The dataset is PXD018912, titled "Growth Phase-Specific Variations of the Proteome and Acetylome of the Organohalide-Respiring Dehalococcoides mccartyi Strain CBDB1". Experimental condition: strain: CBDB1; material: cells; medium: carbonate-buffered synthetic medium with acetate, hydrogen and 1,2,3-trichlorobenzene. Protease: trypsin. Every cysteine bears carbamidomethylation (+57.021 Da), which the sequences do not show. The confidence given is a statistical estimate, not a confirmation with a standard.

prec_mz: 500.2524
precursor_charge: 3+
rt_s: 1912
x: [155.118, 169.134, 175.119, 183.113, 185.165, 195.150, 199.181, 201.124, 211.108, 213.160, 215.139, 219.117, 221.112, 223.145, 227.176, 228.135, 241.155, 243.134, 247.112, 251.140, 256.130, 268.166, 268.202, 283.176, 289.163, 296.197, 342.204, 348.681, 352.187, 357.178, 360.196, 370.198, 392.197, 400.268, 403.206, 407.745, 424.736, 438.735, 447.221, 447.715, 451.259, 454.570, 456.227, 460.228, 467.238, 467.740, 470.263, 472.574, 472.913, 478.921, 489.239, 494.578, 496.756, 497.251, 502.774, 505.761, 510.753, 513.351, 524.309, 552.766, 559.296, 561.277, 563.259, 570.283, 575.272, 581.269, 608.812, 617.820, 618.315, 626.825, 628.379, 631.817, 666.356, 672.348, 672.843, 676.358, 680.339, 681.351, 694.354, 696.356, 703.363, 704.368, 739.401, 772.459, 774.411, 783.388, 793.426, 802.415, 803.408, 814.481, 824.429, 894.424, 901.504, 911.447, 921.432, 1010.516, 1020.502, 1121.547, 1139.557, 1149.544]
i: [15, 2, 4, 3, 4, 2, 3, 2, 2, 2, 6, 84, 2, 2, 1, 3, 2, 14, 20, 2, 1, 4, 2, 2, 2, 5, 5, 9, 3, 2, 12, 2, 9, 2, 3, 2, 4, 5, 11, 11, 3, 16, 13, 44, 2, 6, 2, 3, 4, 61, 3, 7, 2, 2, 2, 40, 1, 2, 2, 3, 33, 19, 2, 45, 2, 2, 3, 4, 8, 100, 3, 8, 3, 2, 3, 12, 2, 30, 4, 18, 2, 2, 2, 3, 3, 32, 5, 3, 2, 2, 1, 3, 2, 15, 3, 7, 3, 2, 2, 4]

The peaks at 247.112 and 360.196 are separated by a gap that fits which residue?
The spacing comes out at 113.084. That corresponds to leucine or isoleucine (L/I), residue mass 113.084.

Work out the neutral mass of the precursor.
1497.735 Da, obtained as 3 × (m/z − 1.00728).

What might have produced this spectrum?
M[Oxidation]VLEVQSHVGNNR (confidence 0.99)

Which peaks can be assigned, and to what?
y1 (175.119) | y2 (289.163) | y3 (403.206) | y4 (460.228) | y5 (559.296) | y6 (696.356) | y6^2+ (348.681) | y7 (783.388) | y7^2+ (392.197) | y8 (911.447) | y8^2+ (456.227) | y9 (1010.516) | y9^2+ (505.761) | y10 (1139.557) | y10^2+ (570.283) | y11^2+ (626.825) | y12^2+ (676.358) | b2 (247.112) | b3 (360.196) | b4 (489.239) | y8-NH3 (894.424) | y8-H2O^2+ (447.221) | y8-NH3^2+ (447.715) | y9-H2O^2+ (496.756) | y9-NH3^2+ (497.251) | y10-H2O (1121.547) | y10-H2O^2+ (561.277) | y11-H2O^2+ (617.820) | y11-NH3^2+ (618.315) | b2-CH4SO (183.113) | b3-CH4SO (296.197) | b5-CH4SO (524.309) | b7-CH4SO (739.401) | a2 (219.117) | p-CH4SO^3+ (478.921) | p-NH3^3+ (494.578) | int(VL-CO) (185.165) | int(VL) (213.160) | int(LE-CO) (215.139) | int(VQ) (228.135) | int(LE) (243.134) | int(VLE) (342.204) | int(EVQ) (357.178) | int(LEVQ) (470.263)

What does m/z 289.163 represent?
Ion y2 is the peak at m/z 289.163: the last 2 residues (NR), charge 1+.

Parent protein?
ATP synthase subunit beta (atpD, Q3ZZT7), residues 39 to 51.